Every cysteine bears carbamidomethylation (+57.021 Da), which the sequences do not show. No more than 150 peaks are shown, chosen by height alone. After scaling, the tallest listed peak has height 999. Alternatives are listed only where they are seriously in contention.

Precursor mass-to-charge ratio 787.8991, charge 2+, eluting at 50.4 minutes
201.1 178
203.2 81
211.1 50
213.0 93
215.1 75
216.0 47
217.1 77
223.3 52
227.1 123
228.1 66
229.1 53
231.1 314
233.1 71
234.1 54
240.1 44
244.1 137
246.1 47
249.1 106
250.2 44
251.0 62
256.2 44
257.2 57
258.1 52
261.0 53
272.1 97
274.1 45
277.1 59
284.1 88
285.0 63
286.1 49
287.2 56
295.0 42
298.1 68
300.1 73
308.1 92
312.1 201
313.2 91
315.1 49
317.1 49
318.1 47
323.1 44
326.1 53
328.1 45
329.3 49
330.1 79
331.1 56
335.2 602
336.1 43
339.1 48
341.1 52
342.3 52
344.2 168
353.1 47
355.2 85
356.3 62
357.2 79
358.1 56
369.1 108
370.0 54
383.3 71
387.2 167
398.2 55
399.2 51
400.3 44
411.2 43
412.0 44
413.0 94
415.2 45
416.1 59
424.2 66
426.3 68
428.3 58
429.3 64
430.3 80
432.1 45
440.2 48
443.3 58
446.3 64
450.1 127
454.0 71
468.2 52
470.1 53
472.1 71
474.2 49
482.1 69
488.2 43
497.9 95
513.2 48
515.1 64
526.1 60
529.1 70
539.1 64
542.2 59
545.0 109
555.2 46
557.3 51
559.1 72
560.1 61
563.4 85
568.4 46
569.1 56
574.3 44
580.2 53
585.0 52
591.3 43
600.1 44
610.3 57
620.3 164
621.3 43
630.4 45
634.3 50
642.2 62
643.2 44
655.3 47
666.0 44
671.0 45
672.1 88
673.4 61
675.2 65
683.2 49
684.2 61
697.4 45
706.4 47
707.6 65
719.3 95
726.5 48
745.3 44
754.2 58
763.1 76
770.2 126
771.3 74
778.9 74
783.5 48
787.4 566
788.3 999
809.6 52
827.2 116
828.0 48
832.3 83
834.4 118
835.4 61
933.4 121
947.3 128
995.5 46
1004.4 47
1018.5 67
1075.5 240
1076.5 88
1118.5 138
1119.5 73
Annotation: 201.1 b2+ | 244.1 a3+ | 272.1 b3+ | 317.1 y2-H2O+ | 335.2 y2+ | 369.1 b4-H2O+ | 387.2 b4+ | 432.1 y3-H2O+ | 450.1 y3+ | 557.3 b6+ | 610.3 b7-H2O+ | 620.3 y5+ | 621.3 y5+ isotope | 719.3 y6+ | 778.9 prec-H2O++ | 1018.5 y9+ | 1075.5 y10+ | 1076.5 y10+ isotope
Best candidate: SIADLGADIVGIN(+0.98)CR
Confidence: almost certain, 99%
PTMs: deamidation on N13; Molecular formula: C65H111N19O24S; Calculated monoisotopic mass: 1573.7770 Da; Intensity explained: 19%; Backbone bonds with an ion: 9 of 14; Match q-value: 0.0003; Source protein: Bifunctional homocysteine S-methyltransferase/5,10-methylenetetrahydrofolate reductase (yitJ, O06745); Order taken from the database: S1-I2, A7-I9, G11-I12, C14-R15

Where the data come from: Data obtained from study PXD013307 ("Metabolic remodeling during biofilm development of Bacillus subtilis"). Material from Bacillus subtilis subsp. subtilis NCIB 3610 = ATCC 6051 = DSM 10 was analysed. Recorded for this sample: strain: NCIB 3610; material: pellicle biofilm cells; time: 28 h. The sample was digested using trypsin. Fragmentation type: HCD. Fragment masses are of low resolution, good to about 0.5 m/z.